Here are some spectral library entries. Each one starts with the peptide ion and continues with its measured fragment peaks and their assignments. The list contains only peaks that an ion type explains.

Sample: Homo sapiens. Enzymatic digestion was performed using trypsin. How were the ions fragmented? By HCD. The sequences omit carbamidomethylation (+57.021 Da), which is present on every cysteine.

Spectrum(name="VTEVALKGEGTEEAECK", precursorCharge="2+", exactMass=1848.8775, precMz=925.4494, mzs=[102.056, 129.102, 130.087, 147.113, 171.113, 173.129, 183.113, 201.124, 231.098, 242.187, 307.144, 312.155, 330.166, 401.203, 418.175, 429.235, 436.186, 482.259, 500.272, 507.227, 636.266, 923.374], intensities=[7.1, 100.0, 6.9, 9.9, 11.1, 10.0, 70.0, 25.9, 27.1, 11.2, 86.4, 67.4, 70.1, 33.0, 14.9, 24.3, 8.9, 12.1, 14.9, 18.5, 10.5, 10.7], annotation=["immonium E", "y1-H2O", "y1-NH3", "y1", "internal VA", "a2", "b2-H2O", "b2", "internal TE", "internal LK", "y2", "b3-H2O", "b3", "internal TEVA", "y3-H2O", "b4", "y3", "b5-H2O", "b5", "y4", "y5", "y8"])
Certainty: 99%

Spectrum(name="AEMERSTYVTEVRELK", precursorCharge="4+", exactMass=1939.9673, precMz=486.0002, mzs=[136.076, 147.113, 173.092, 201.087, 243.134, 260.197, 322.708, 437.753, 545.340, 580.971, 623.986, 644.411, 755.446, 773.452, 856.495, 874.500, 973.574], intensities=[27.5, 21.6, 65.4, 33.6, 7.7, 27.3, 9.9, 22.9, 12.1, 63.7, 19.6, 30.7, 7.8, 37.4, 9.6, 100.0, 14.7], annotation=["immonium Y", "y1", "a2", "b2", "internal EL", "y2", "y5 2+", "y7 2+", "y4", "y14 3+", "y15 3+", "y5", "y6-H2O", "y6", "y7-H2O", "y7", "y8"])
Certainty: 99%